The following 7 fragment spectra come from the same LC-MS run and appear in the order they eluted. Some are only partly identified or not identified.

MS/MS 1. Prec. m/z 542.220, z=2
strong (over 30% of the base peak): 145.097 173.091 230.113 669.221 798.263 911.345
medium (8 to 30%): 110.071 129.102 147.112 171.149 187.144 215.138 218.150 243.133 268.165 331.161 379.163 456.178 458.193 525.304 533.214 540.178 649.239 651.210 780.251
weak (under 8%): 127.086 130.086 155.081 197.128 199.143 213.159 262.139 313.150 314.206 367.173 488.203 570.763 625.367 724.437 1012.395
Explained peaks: 129.102 y1-H2O | 130.086 y1-NH3 | 145.097 a2 | 147.112 y1 | 155.081 b2-H2O | 173.091 b2 | 187.144 internal TL-CO | 197.128 internal TL-H2O | 215.138 internal TL | 218.150 y2 | 243.133 internal LE | 268.165 b3-H2O | 379.163 y3 | 456.178 y7++ | 533.214 parent-H2O++ | 540.178 y4 | 651.210 y5-H2O | 669.221 y5 | 780.251 y6-H2O | 798.263 y6 | 911.345 y7 | 1012.395 y8
Call: ATLEEC(+58.01)C(+58.01)AK (very high)
Calculated monoisotopic mass: 1082.4260 Da
Intensity explained: 71%

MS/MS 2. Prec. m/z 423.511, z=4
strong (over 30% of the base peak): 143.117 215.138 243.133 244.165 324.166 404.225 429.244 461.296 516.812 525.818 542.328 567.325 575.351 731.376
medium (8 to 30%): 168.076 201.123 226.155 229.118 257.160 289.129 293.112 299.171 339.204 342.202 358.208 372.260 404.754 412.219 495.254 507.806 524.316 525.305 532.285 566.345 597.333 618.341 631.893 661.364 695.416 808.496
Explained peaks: 201.123 internal VE-CO | 215.138 internal EL-CO | 226.155 y2-H2O | 229.118 internal VE | 243.133 internal EL | 244.165 y2 | 257.160 b2 | 324.166 internal HK(+58.01) | 342.202 internal LVE | 358.208 b3 | 404.754 y6++ | 412.219 b4-NH3 | 429.244 b4 | 461.296 y7++ | 516.812 y8-H2O++ | 524.316 b5-H2O | 525.305 b5-NH3 | 525.818 y8++ | 542.328 b5 | 566.345 y9-H2O++ | 567.325 y4 | 575.351 y9++ | 631.893 y10++ | 695.416 y5 | 808.496 y6
Call: KQTALVELLKHK(+58.01)PK (low); alternatively KQTALVELLK(+58.01)HKPK (very low)

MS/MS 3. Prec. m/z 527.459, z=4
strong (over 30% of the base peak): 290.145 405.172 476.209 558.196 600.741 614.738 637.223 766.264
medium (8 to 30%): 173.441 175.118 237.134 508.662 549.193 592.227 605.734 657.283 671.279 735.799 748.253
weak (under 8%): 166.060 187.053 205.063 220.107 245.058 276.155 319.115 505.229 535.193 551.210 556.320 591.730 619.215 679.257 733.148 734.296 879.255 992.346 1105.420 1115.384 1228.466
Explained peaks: 175.118 y1 | 237.134 b2 | 290.145 y2 | 319.115 y5++ | 405.172 y3 | 476.209 y4 | 549.193 b9-H2O++ | 558.196 b9++ | 605.734 b10-H2O++ | 614.738 b10++ | 619.215 y5-H2O | 637.223 y5 | 671.279 b11++ | 735.799 b12++ | 748.253 y6-H2O | 766.264 y6 | 1115.384 b9 | 1228.466 b10
Call: VHKEC(+47.98)C(+58.01)HGDLLEC(+58.01)ADDR (moderate)

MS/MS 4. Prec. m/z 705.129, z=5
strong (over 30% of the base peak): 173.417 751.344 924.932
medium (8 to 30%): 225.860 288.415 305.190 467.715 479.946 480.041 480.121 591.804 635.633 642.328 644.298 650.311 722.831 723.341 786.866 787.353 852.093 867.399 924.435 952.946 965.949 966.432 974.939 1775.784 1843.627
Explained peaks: 591.804 y11++ | 642.328 y12++ | 650.311 b18+++ | 722.831 y13++ | 751.344 y14++ | 786.866 y15++ | 867.399 b16++ | 924.435 b17++ | 924.932 b17++ 13C | 965.949 b18-H2O++ | 966.432 b18-NH3++ | 974.939 b18++
Call: GLTEGLHGFHVHEFGDNTAGC(+58.01)TSAGPHFNPLSR with an M+1 precursor (low)

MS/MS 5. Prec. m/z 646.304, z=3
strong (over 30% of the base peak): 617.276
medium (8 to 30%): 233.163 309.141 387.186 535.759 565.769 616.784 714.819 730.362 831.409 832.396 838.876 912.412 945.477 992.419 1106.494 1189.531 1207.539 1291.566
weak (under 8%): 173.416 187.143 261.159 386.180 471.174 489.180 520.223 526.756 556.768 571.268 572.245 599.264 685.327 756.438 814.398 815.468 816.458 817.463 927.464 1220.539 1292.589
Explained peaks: 233.163 a2 | 261.159 b2 | 309.141 y5++ | 386.180 internal TFH | 387.186 y3-H2O | 471.174 internal PDT(+27.99)E | 520.223 y4 | 599.264 y5-H2O | 617.276 y5 | 714.819 y12++ | 730.362 y6 | 831.409 y7 | 832.396 b7 | 838.876 y14++ | 912.412 y15++ | 927.464 b8-H2O | 945.477 b8 | 992.419 y8 | 1106.494 b9 | 1189.531 b10-H2O | 1207.539 b10 | 1220.539 y10 | 1291.566 y11
Call: LFTFHADIC(+58.01)TLPDT(+27.99)EK (high)
Calculated monoisotopic mass: 1935.8924 Da
Intensity explained: 73%

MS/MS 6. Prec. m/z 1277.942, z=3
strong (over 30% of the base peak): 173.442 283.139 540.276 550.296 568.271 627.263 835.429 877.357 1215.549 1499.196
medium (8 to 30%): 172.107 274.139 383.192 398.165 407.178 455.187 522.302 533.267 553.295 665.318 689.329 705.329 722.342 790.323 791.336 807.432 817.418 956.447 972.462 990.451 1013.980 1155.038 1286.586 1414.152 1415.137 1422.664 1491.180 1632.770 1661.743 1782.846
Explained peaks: -
Call: unassigned

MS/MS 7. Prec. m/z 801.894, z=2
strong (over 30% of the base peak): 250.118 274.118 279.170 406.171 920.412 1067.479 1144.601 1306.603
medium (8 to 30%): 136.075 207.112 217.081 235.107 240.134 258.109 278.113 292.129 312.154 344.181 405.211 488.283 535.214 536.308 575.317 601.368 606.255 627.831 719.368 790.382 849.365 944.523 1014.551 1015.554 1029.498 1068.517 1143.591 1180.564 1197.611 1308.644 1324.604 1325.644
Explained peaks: 136.075 immonium Y | 207.112 internal SF-CO | 235.107 internal SF | 250.118 a2 | 258.109 internal QE | 278.113 b2 | 279.170 y2 | 292.129 internal YQ | 405.211 y4-H2O | 406.171 b3 | 535.214 b4 | 536.308 y5 | 606.255 b5 | 849.365 b7 | 920.412 b8 | 1067.479 b9 | 1180.564 b10 | 1197.611 y11 | 1306.603 b12-H2O | 1308.644 y12-NH3 | 1324.604 b12
Call: NYQEAKDAFLGSFL (very high)
Calculated monoisotopic mass: 1601.7726 Da
Intensity explained: 64%

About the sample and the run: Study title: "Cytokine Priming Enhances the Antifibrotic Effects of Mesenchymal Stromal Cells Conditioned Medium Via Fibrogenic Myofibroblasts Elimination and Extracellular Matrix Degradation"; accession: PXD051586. Sample from Homo sapiens. Sample conditions: strain: adipose-derived mesenchymal stromal cells; material: conditioned medium; treatment: none (resting); extract: proteins retained on 3 kDa filter. Digestion: trypsin. Which instrument? Orbitrap Fusion.